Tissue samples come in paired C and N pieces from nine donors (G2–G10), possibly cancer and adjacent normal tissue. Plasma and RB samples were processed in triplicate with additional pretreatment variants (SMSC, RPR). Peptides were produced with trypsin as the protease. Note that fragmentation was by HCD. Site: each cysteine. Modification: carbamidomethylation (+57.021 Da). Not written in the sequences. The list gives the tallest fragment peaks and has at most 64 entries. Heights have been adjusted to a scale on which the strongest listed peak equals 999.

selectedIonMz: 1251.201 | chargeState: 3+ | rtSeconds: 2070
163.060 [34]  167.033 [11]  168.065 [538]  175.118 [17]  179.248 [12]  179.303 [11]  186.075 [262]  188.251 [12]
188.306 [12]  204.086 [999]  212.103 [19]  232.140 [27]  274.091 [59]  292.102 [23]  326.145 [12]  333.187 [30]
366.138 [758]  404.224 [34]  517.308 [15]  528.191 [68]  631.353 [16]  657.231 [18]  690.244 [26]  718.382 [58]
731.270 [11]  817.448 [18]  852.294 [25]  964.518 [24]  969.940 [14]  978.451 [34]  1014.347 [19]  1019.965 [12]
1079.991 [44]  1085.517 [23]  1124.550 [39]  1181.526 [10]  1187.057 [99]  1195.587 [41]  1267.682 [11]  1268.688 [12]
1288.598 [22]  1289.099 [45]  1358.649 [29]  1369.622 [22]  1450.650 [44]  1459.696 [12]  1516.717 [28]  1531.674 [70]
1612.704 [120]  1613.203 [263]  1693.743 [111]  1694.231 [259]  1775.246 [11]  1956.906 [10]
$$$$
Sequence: ITPNNNGTYACFVSNLATGR carrying about 1582 Da of N-glycan of unsettled composition
Confidence: 90%
Ion assignments: 204.09 -> oxonium HexNAc, 366.14 -> oxonium HexHexNAc, 168.07 -> oxonium HexNAc-2H2O, 186.08 -> oxonium HexNAc-H2O, 1187.06 -> Y1²⁺, 1531.67 -> Y5²⁺, 528.19 -> oxonium Hex2HexNAc, 718.38 -> y7, 1289.10 -> Y2²⁺ M+1, 1450.65 -> Y4²⁺, 1195.59 -> y11, 1124.55 -> y10, 404.22 -> y4, 978.45 -> y18²⁺, 333.19 -> y3, 1358.65 -> y12, 1516.72 -> y14, 232.14 -> y2, 964.52 -> y9, 1085.52 -> Y0²⁺, 1369.62 -> Y3²⁺, 1288.60 -> Y2²⁺, 212.10 -> int. PN, 817.45 -> y8, 175.12 -> y1, 631.35 -> y6, 517.31 -> y5, 969.94 -> y18-NH3²⁺, 1019.97 -> y19-H2O²⁺, 1459.70 -> y13, 326.15 -> int. PNN